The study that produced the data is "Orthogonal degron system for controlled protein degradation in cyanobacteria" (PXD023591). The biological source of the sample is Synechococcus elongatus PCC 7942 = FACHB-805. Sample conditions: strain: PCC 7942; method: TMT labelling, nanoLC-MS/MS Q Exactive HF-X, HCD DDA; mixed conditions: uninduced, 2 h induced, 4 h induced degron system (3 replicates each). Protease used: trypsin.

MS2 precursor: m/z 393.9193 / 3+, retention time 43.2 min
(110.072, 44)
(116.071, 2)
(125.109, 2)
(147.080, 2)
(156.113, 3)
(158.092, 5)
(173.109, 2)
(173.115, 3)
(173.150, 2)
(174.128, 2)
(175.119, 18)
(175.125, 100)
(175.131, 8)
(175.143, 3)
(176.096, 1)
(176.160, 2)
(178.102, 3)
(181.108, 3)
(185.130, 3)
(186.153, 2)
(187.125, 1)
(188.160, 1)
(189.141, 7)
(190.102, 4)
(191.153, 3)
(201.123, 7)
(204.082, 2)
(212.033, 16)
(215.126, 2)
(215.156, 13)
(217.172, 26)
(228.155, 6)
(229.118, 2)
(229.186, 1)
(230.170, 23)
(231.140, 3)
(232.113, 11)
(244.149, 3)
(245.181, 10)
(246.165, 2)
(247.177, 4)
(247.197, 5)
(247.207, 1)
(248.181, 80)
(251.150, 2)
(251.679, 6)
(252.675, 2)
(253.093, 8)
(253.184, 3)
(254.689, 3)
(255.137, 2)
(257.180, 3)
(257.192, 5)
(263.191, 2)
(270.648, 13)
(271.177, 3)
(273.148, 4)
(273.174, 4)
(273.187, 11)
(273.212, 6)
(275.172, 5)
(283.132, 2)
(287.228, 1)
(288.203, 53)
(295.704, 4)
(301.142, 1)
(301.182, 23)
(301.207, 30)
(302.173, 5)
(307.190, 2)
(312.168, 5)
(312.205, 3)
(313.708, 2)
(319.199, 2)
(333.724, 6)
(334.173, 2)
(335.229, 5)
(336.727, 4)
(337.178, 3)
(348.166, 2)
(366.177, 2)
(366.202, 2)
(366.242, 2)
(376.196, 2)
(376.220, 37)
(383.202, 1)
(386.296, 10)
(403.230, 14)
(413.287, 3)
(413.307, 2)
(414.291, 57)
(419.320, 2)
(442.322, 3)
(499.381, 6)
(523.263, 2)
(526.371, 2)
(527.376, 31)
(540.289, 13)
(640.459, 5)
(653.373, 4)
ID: [TMT6plex]-ALLLHDLR
Match confidence: 0.99
Modifications: a TMT 6/10/11-plex tag on the N-terminus
Formula: C51[13C]4H95N14[15N]O13
Calculated monoisotopic mass: 1178.7338 Da
Precursor error: +1.9 ppm
Intensity explained: 38%
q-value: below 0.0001
Protein's organism: Synechococcus elongatus
Measured neutral mass: 1178.736 Da
Residues the ladder does not order: none
Matched peaks:
110.072 imm. H
158.092 y1-NH3+
175.119 y1+
230.170 whole tag
270.648 y4++
271.177 y2-NH3+
273.212 a1+
288.203 y2+
301.207 b1+
366.177 internal LHD
386.296 a2+
403.230 y3+
414.291 b2+
499.381 a3+
523.263 y4-NH3+
527.376 b3+
540.289 y4+
640.459 b4+
653.373 y5+